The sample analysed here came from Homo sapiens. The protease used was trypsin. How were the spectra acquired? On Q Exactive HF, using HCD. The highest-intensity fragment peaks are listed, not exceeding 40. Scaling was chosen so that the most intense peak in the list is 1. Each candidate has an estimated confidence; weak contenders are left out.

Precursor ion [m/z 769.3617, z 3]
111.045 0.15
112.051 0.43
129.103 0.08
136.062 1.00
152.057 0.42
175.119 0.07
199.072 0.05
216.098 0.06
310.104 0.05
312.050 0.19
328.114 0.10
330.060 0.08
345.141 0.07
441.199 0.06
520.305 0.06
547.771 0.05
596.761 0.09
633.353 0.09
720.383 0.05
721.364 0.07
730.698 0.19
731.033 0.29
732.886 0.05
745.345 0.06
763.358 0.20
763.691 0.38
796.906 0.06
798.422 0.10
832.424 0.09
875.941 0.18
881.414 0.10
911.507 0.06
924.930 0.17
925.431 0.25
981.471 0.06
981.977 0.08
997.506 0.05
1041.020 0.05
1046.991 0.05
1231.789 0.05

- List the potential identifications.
  QSELSAEES[Phospho]PEKLGTSQLHR
Chance of being right: 99%

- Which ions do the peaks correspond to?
  y_1 (175.119), b_2-NH3 (199.072), b_2 (216.098), b_3-NH3 (328.114), b_3 (345.141), b_4-NH3 (441.199), y_9 2+ (520.305), y_11 2+ (633.353), b_7 (745.345), parent-H2O 3+ (763.358), parent-NH3 3+ (763.691), y_14-H3PO4 2+ (796.906), y_7 (798.422), y_15-H3PO4 2+ (832.424), y_16-H3PO4 2+ (875.941), y_15 2+ (881.414), y_8 (911.507), y_16 2+ (924.930), y_16 2+ isotope (925.431), y_17 2+ (981.471), y_17 2+ isotope (981.977)

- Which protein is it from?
  Coiled-coil domain-containing protein 93 (CCDC93, Q567U6), residues 297 to 316.

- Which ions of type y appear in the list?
  y1, y7, y8, y9, y11, y15, y16 and y17.